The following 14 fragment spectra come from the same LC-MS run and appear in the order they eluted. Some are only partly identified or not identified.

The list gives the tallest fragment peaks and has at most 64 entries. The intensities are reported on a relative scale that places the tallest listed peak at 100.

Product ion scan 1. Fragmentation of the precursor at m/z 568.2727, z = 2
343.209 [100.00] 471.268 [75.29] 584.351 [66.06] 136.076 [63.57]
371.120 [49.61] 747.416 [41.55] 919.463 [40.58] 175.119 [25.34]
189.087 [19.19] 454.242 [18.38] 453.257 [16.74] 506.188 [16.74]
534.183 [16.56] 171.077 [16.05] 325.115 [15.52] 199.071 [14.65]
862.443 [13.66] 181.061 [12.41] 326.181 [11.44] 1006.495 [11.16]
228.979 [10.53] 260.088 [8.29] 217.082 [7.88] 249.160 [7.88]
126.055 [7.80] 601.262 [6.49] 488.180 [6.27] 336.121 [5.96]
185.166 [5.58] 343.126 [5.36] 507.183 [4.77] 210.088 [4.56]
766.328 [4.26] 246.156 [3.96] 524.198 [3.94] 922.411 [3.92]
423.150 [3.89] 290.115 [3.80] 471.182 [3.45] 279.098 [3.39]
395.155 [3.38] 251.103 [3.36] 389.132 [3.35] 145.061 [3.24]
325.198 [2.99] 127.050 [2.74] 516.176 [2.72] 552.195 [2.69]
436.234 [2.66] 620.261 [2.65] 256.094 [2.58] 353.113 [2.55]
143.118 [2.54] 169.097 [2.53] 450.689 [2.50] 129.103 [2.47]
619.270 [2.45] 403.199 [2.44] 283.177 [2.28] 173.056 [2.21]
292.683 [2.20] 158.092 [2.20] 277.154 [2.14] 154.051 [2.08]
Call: ESGDYIQPAR
Estimated confidence: almost certain
Next best: none found
Fragment matches: {"127.05": "internal-SG-H2O", "136.08": "imm. Y", "145.06": "internal-SG", "158.09": "y1-NH3", "169.10": "internal-PA", "173.06": "internal-GD", "175.12": "y1", "189.09": "a2", "199.07": "b2-H2O", "217.08": "b2", "246.16": "y2", "249.16": "internal-YI-CO", "251.10": "internal-DY-CO", "256.09": "b3-H2O", "260.09": "internal-SGD", "277.15": "internal-YI", "279.10": "internal-DY", "292.68": "y5^2", "325.20": "y3-H2O", "326.18": "y3-NH3", "336.12": "internal-GDY", "343.21": "y3", "371.12": "b4-H2O", "389.13": "b4", "423.15": "internal-SGDY", "453.26": "y4-H2O", "454.24": "y4-NH3", "471.27": "y4", "524.20": "a5", "534.18": "b5-H2O", "552.20": "b5", "584.35": "y5", "747.42": "y6", "862.44": "y7", "919.46": "y8", "1006.50": "y9"}

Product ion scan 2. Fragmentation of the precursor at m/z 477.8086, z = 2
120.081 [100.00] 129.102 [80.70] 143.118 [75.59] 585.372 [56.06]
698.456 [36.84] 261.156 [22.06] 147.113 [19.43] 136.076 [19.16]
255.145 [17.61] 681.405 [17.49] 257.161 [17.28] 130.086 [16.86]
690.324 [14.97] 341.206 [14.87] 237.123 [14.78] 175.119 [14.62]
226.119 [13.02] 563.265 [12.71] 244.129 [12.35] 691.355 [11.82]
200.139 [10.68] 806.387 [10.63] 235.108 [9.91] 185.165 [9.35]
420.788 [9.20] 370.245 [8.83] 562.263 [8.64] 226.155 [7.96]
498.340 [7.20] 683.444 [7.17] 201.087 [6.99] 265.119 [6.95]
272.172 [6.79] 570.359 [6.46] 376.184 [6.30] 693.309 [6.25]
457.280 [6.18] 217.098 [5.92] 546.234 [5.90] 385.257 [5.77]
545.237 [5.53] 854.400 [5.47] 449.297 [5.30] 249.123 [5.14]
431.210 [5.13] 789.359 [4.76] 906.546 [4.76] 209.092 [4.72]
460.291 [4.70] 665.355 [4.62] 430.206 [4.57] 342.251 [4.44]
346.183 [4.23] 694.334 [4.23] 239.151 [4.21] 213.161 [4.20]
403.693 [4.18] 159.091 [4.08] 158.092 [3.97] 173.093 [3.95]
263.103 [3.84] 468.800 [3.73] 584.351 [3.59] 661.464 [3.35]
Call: KAKELLPR
Estimated confidence: highly likely
Next best: none found
Fragment matches: {"158.09": "y1-NH3", "175.12": "y1", "200.14": "b2", "255.15": "y2-NH3", "272.17": "y2", "385.26": "y3", "457.28": "b4", "468.80": "p-H2O^2", "498.34": "y4", "570.36": "b5", "683.44": "b6"}

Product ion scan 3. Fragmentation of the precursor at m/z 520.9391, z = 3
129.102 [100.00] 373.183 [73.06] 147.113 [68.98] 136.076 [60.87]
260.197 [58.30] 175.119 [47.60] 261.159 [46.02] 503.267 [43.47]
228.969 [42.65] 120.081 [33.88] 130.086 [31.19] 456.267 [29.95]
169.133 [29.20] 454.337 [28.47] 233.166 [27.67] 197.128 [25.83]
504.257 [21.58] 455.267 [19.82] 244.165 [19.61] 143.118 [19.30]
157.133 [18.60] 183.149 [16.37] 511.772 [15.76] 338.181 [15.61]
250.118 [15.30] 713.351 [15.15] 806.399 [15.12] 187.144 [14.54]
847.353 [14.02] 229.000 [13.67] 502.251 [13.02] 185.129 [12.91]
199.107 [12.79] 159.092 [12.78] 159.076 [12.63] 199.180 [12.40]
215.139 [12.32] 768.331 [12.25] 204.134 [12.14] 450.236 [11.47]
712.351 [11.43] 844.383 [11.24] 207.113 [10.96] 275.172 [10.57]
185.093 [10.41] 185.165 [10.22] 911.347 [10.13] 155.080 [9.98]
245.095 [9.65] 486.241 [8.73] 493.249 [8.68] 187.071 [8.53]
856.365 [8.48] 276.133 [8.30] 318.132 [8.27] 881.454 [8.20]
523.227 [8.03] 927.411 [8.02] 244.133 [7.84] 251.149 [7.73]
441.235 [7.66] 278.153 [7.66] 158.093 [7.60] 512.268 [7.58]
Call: KILVPVDGSENSM[Oxidation]R
Estimated confidence: highly likely
Next best: none found
Fragment matches: {"158.09": "y1-NH3", "169.13": "b3-H2O^2", "175.12": "y1", "454.34": "b4", "455.27": "b9^2", "523.23": "y4", "847.35": "y8-CH4SO", "911.35": "y8"}

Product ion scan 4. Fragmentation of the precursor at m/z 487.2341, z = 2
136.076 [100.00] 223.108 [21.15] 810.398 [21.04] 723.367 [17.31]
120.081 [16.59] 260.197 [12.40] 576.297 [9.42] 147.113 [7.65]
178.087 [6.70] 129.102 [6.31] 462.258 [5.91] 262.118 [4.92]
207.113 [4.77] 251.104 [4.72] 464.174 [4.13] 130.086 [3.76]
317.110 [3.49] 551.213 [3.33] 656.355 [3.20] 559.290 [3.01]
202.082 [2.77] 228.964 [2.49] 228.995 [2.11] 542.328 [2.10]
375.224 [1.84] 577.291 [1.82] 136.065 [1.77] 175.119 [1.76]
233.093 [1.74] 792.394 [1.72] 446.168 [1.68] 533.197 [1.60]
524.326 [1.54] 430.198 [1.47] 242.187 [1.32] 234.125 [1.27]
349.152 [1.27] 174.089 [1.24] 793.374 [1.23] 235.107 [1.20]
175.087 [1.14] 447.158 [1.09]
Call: YSFNSDLK
Estimated confidence: almost certain
Next best: none found
Fragment matches: {"120.08": "imm. F", "129.10": "y1-H2O", "130.09": "y1-NH3", "136.08": "imm. Y", "147.11": "y1", "174.09": "internal-NS-CO", "202.08": "internal-NS", "207.11": "internal-SF-CO", "223.11": "a2", "233.09": "b2-H2O", "234.13": "internal-FN-CO", "235.11": "internal-SF", "242.19": "y2-H2O", "251.10": "b2", "260.20": "y2", "262.12": "internal-FN", "317.11": "internal-NSD", "349.15": "internal-SFN", "375.22": "y3", "462.26": "y4", "576.30": "y5", "723.37": "y6", "792.39": "y7-H2O", "793.37": "y7-NH3", "810.40": "y7"}

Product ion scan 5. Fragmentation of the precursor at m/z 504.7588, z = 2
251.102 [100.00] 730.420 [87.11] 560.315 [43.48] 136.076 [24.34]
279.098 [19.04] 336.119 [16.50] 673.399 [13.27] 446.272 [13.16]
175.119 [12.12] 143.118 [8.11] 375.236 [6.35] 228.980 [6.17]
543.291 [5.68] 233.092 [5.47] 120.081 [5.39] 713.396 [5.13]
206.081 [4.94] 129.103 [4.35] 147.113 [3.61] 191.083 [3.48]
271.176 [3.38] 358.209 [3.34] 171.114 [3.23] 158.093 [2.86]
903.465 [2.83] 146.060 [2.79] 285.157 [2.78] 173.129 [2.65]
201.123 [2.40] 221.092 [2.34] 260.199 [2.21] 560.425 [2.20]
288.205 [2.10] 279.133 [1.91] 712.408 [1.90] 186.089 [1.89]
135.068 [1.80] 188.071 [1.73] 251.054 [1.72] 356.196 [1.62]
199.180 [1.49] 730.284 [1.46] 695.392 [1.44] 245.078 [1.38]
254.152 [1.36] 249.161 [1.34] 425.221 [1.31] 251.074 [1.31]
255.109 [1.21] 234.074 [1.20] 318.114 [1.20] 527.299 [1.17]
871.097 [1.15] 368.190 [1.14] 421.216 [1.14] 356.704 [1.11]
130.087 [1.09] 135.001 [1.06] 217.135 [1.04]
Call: DYGLNASLR
Estimated confidence: almost certain
Next best: none found
Fragment matches: {"136.08": "imm. Y", "143.12": "internal-GL-CO", "158.09": "y1-NH3", "171.11": "internal-GL", "173.13": "internal-SL-CO", "175.12": "y1", "186.09": "internal-NA", "201.12": "internal-SL", "221.09": "internal-YG", "251.10": "a2", "271.18": "y2-NH3", "279.10": "b2", "285.16": "internal-GLN", "288.21": "y2", "336.12": "b3", "358.21": "y3-NH3", "375.24": "y3", "446.27": "y4", "543.29": "y5-NH3", "560.32": "y5", "673.40": "y6", "712.41": "y7-H2O", "713.40": "y7-NH3", "730.42": "y7"}

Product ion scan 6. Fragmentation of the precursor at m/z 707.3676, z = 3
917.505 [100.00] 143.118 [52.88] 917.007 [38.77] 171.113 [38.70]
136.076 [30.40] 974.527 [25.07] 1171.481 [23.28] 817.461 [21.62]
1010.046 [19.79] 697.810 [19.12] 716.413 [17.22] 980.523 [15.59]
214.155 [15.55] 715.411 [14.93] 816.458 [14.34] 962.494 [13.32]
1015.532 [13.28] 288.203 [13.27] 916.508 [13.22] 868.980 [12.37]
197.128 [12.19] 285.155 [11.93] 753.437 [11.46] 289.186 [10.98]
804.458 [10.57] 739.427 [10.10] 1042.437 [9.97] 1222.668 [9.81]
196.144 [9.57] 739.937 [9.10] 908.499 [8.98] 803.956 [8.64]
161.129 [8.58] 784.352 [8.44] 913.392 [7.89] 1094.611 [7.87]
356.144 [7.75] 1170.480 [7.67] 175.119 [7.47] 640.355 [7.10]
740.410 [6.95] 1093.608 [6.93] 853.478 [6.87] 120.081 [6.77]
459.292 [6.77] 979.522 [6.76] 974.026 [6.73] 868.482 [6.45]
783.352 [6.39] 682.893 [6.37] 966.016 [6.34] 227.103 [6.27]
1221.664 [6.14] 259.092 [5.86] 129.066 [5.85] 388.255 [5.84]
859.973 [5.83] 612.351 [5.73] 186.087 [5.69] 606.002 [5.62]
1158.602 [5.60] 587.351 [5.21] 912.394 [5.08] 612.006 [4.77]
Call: RQNQIIYQNPYEAVDIR
Estimated confidence: highly likely
Next best: none found
Fragment matches: {"136.08": "imm. Y", "175.12": "y1", "288.20": "y2", "640.36": "b5", "753.44": "b6", "916.51": "b7", "962.49": "y8", "1158.60": "b9"}

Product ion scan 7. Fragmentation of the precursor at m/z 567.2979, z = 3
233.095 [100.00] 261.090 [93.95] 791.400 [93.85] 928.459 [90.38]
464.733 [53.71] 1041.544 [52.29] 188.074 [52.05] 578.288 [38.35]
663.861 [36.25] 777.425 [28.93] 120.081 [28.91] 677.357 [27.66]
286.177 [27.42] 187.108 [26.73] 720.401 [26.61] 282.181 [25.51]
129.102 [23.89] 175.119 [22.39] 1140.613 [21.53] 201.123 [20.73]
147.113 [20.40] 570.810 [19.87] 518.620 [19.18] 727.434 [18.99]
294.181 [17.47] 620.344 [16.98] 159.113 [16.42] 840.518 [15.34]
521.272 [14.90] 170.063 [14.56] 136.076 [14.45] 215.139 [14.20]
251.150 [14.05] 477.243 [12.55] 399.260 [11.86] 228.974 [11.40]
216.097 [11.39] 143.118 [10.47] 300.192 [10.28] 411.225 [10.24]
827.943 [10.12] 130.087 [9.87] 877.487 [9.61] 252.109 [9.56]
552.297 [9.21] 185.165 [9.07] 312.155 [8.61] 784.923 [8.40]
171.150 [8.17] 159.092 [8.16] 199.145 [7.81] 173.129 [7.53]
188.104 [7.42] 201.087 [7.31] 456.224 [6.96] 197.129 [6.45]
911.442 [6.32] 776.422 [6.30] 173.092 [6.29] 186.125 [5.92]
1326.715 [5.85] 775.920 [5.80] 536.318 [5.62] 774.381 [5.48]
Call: MEISVVLHNVTSSQR
Estimated confidence: almost certain
Next best: none found
Fragment matches: {"159.11": "internal-SV-CO", "171.15": "internal-VV-CO", "173.13": "internal-IS-CO", "175.12": "y1", "187.11": "internal-SV", "188.10": "internal-SQ-CO", "199.15": "internal-VV", "201.12": "internal-IS", "216.10": "internal-SQ", "233.10": "a2", "251.15": "internal-LH", "252.11": "internal-HN", "261.09": "b2", "282.18": "internal-ISV-H2O", "286.18": "internal-SVV", "300.19": "internal-ISV", "399.26": "internal-ISVV", "456.22": "y8-NH3^2", "464.73": "y8^2", "477.24": "y4", "521.27": "y9^2", "570.81": "y10^2", "578.29": "y5", "620.34": "y11^2", "663.86": "y12^2", "677.36": "y6", "720.40": "y13^2", "774.38": "y7-NH3", "775.92": "y14-H2O^2", "776.42": "y14-H2O^2 iso1", "784.92": "y14^2", "791.40": "y7", "928.46": "y8", "1041.54": "y9", "1140.61": "y10", "1326.72": "y12"}

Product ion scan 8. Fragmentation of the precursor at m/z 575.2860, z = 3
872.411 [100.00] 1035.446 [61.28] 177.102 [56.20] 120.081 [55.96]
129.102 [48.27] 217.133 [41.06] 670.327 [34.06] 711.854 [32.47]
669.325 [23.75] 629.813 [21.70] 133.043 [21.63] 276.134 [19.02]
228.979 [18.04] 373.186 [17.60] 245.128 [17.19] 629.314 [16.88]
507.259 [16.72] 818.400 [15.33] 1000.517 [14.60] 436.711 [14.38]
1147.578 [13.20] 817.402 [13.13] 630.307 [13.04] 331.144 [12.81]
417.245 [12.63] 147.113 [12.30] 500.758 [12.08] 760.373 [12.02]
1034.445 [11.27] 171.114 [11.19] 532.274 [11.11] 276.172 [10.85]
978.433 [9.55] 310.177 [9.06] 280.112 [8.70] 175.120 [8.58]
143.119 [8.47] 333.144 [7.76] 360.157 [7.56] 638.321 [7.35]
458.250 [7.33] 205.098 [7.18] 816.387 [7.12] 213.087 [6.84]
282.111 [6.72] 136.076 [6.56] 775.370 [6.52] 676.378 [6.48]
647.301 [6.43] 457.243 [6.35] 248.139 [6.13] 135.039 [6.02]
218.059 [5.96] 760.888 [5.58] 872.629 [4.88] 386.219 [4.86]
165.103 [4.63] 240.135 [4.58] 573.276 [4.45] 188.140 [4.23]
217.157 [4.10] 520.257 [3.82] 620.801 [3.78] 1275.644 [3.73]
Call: GFPFQFKPQDDLER
Estimated confidence: almost certain
Next best: none found
Fragment matches: {"120.08": "imm. F", "175.12": "y1", "177.10": "a2", "205.10": "b2", "217.13": "internal-FP-CO", "245.13": "internal-FP", "248.14": "internal-FQ-CO", "276.13": "internal-FQ", "276.17": "internal-FK", "373.19": "internal-PFQ", "417.25": "y3", "436.71": "y7^2", "500.76": "y8^2", "507.26": "y12^3", "520.26": "internal-FPFQ", "532.27": "y4", "629.31": "y10-H2O^2", "629.81": "y10-NH3^2", "638.32": "y10^2", "647.30": "y5", "711.85": "y11^2", "760.37": "y12^2", "775.37": "y6", "872.41": "y7", "1000.52": "y8", "1147.58": "y9", "1275.64": "y10"}

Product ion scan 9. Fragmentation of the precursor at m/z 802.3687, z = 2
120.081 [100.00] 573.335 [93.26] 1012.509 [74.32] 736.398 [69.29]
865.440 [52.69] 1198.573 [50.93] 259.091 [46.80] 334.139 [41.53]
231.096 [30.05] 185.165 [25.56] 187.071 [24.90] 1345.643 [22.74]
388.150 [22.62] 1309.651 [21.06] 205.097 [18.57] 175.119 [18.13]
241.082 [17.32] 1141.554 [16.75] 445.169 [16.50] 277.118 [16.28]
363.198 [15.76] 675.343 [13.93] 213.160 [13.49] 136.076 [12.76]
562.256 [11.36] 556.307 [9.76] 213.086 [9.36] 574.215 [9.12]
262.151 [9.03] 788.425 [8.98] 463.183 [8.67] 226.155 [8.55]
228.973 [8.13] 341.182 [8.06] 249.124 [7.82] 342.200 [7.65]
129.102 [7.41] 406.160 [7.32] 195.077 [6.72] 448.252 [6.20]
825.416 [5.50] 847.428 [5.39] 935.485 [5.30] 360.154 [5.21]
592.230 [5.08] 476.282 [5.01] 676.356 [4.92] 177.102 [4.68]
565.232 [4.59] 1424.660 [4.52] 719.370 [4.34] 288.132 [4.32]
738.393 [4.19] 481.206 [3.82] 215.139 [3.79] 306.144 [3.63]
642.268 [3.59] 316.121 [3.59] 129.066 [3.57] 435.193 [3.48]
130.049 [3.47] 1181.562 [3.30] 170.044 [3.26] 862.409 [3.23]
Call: EEFGEFEYPITSR
Estimated confidence: almost certain
Next best: none found
Fragment matches: {"120.08": "imm. F", "136.08": "imm. Y", "175.12": "y1", "177.10": "internal-FG-CO", "187.07": "internal-GE", "205.10": "internal-FG", "215.14": "internal-IT", "231.10": "a2", "241.08": "b2-H2O", "249.12": "internal-EF-CO", "259.09": "b2", "262.15": "y2", "277.12": "internal-EF", "334.14": "internal-EFG", "363.20": "y3", "388.15": "b3-H2O", "406.16": "b3", "445.17": "b4-H2O", "463.18": "b4", "476.28": "y4", "481.21": "internal-FGEF", "556.31": "y5-NH3", "573.34": "y5", "574.22": "b5-H2O", "592.23": "b5", "719.37": "y6-NH3", "736.40": "y6", "847.43": "y7-H2O", "865.44": "y7", "1012.51": "y8", "1141.55": "y9", "1198.57": "y10", "1345.64": "y11"}
Probable second peptide in the scan: LVEIGEDPKDPGGYFIINGSER (3+), giving b2 213.16, b3 342.20, y5 562.26, y6 675.34, y7 788.43, y12 1309.65

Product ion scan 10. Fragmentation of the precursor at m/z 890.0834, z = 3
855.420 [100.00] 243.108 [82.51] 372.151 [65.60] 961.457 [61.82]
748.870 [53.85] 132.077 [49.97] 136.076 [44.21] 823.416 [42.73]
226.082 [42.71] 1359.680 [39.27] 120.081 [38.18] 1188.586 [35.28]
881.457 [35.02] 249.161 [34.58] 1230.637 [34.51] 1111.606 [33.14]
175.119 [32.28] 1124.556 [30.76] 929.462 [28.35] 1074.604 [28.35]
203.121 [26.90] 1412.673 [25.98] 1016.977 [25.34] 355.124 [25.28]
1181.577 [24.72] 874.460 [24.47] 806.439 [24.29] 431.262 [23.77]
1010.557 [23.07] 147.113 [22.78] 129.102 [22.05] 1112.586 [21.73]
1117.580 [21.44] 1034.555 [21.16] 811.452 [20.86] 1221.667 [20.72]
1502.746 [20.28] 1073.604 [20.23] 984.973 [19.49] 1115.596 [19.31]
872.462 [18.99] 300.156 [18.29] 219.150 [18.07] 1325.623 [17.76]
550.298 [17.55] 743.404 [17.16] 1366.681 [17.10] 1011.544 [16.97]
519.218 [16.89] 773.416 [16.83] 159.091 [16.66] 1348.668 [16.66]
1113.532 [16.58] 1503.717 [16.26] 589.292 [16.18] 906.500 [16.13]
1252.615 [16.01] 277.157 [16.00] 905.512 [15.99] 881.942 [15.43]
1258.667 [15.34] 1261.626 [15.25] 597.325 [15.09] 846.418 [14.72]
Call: NQEFVEPDPSLSHSENFLYM[Oxidation]IR
Estimated confidence: highly likely
Next best: none found
Fragment matches: {"120.08": "imm. F", "136.08": "imm. Y", "175.12": "y1", "226.08": "b2-NH3", "243.11": "b2", "355.12": "b3-NH3", "372.15": "b3", "519.22": "b4", "823.42": "y14-CH4SO^2", "846.42": "y14-H2O^2", "855.42": "y14^2", "929.46": "y16-CH4SO^2", "961.46": "y16^2", "1016.98": "y17-H2O^2", "1261.63": "y10-CH4SO", "1325.62": "y10", "1348.67": "y11-CH4SO", "1412.67": "y11"}
Probable second peptide in the scan: ELGLNAM[Oxidation]EVEFVQGVK (2+), giving y1 147.11, b3 300.16, y4 431.26, y7 806.44, y8 905.51, y9 1034.56, y11 1252.62

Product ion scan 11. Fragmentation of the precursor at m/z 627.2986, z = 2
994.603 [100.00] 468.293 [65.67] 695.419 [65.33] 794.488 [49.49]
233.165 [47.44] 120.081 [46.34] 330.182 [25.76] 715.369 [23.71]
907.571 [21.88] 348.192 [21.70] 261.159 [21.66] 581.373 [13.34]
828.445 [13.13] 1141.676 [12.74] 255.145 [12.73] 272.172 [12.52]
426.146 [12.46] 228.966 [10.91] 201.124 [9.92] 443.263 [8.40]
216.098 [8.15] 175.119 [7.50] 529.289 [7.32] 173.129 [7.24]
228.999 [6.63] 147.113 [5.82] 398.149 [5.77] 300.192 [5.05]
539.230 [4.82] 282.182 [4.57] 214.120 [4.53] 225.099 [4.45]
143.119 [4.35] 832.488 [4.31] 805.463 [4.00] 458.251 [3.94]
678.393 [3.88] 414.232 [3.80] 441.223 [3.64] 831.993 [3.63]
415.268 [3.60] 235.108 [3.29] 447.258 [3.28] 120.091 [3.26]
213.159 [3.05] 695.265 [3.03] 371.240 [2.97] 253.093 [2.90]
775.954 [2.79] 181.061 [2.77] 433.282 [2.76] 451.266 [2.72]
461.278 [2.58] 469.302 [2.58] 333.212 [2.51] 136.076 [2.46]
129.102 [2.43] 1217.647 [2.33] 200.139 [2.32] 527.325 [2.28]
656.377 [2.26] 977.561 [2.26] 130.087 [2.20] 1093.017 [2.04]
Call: [Acetyl]-MDHLWAPWR
Estimated confidence: more likely than not
Next best: [Acetyl]-MDHLWAWPR - less likely
The order of two neighbouring residues is in doubt.
Fragment matches, assuming the first: {"175.12": "y1", "398.15": "a3", "426.15": "b3", "441.22": "y3-NH3", "458.25": "y3", "529.29": "y4", "539.23": "b4", "715.37": "y5", "828.45": "y6"}
Probable second peptide in the scan: LFSLVNIPVPR (2+), giving b2 261.16, y2 272.17, b3 348.19, y3 371.24, b4 461.28, y4 468.29, y6 695.42, y7 794.49, y8 907.57, y9 994.60, y10 1141.68

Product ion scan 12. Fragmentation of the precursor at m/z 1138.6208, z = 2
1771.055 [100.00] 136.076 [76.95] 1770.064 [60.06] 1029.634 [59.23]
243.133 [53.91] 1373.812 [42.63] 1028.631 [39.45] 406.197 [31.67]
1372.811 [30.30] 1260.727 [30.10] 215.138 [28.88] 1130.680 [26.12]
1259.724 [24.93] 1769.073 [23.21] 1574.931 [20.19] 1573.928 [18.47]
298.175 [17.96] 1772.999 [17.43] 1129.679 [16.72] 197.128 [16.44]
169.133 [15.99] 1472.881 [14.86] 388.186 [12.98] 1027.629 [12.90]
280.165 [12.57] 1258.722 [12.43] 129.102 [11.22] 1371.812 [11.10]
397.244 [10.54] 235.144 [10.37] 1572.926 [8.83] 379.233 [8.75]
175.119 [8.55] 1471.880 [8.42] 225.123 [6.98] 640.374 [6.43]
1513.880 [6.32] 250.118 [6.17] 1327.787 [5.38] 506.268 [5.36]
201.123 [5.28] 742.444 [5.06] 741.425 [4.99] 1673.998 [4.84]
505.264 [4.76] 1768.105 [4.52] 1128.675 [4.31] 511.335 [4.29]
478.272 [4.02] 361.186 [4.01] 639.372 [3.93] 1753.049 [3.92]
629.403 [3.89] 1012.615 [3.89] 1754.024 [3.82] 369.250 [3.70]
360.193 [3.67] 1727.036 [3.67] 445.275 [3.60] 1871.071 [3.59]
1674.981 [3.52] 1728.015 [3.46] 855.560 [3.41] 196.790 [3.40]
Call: NYKEDLSVEETILLALNALK
Estimated confidence: highly likely
Next best: none found
Fragment matches: {"129.10": "y1-H2O", "136.08": "imm. Y", "250.12": "a2", "445.28": "y4", "629.40": "y6", "855.56": "y8", "1327.79": "y12", "1513.88": "y14", "1871.07": "y17"}

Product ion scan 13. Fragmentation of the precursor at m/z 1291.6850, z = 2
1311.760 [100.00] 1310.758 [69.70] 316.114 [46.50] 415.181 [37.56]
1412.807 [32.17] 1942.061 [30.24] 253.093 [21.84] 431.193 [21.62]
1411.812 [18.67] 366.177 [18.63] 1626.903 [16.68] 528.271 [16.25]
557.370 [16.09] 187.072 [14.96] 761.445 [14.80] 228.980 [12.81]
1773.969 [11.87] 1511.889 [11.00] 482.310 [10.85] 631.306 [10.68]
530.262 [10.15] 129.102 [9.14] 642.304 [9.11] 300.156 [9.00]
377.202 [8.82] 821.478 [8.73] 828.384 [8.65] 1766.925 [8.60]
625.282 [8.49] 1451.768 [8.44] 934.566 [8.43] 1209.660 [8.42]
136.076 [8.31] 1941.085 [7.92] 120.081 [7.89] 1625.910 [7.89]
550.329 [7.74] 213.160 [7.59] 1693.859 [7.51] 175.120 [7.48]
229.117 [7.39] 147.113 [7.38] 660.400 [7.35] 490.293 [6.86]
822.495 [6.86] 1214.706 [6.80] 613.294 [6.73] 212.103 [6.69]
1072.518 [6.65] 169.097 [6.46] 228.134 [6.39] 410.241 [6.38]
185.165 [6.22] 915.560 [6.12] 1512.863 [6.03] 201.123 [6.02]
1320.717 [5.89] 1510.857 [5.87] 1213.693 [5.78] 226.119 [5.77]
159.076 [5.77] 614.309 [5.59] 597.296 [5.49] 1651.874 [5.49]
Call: DAEVLNPAFDVTPPELITGIITEK
Estimated confidence: almost certain
Next best: none found
Fragment matches: {"120.08": "imm. F", "129.10": "y1-H2O", "147.11": "y1", "159.08": "a2", "187.07": "b2", "300.16": "internal-AEV", "316.11": "b3", "377.20": "y3", "415.18": "b4", "431.19": "internal-PAFD", "490.29": "y4", "528.27": "b5", "530.26": "internal-PAFDV", "625.28": "b6-NH3", "631.31": "internal-PAFDVT", "642.30": "b6", "660.40": "y6", "761.45": "y7", "1213.69": "y11", "1214.71": "y11 iso1", "1310.76": "y12", "1311.76": "y12 iso1", "1411.81": "y13", "1510.86": "y14", "1625.91": "y15", "1941.09": "y18"}

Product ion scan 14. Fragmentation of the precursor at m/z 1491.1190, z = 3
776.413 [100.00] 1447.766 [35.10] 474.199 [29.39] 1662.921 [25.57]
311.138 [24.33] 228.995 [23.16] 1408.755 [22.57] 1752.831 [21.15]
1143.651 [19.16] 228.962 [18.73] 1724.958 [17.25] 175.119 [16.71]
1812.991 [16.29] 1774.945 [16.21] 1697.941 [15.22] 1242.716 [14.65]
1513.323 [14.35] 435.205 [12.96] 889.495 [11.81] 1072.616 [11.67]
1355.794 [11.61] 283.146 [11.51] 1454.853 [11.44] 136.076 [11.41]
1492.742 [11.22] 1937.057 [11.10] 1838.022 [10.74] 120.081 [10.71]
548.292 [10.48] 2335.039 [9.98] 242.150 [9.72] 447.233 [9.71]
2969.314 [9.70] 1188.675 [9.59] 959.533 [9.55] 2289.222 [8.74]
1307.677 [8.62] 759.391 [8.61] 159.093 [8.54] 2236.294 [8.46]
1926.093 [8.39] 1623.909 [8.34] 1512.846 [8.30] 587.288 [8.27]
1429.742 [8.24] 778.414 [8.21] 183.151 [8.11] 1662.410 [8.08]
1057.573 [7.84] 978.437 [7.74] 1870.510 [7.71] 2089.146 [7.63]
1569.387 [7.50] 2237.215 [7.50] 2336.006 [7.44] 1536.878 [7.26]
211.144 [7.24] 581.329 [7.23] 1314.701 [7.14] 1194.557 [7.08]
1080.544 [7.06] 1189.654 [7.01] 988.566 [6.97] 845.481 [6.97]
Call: FYYLFEDVAWLEQALIAYALDVITSKGYSLVIPPYMLR
Estimated confidence: almost certain
Next best: none found
Fragment matches: {"120.08": "imm. F", "136.08": "imm. Y", "159.09": "imm. W", "175.12": "y1", "183.15": "internal-IP-CO", "211.14": "internal-IP", "283.15": "a2", "311.14": "b2", "474.20": "b3", "587.29": "b4", "759.39": "y6-NH3", "776.41": "y6", "889.50": "y7", "978.44": "b7", "988.57": "y8", "1188.68": "y10", "1408.76": "y12", "1512.85": "y27^2", "1536.88": "y13", "1569.39": "y28^2", "1623.91": "y14", "1662.41": "y29^2", "1662.92": "y29^2 iso1", "1697.94": "y30^2", "1724.96": "y15", "1838.02": "y16", "1937.06": "y17"}

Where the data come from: The proteins had been digested by trypsin. How were the spectra acquired? On Orbitrap Exploris 480, using HCD.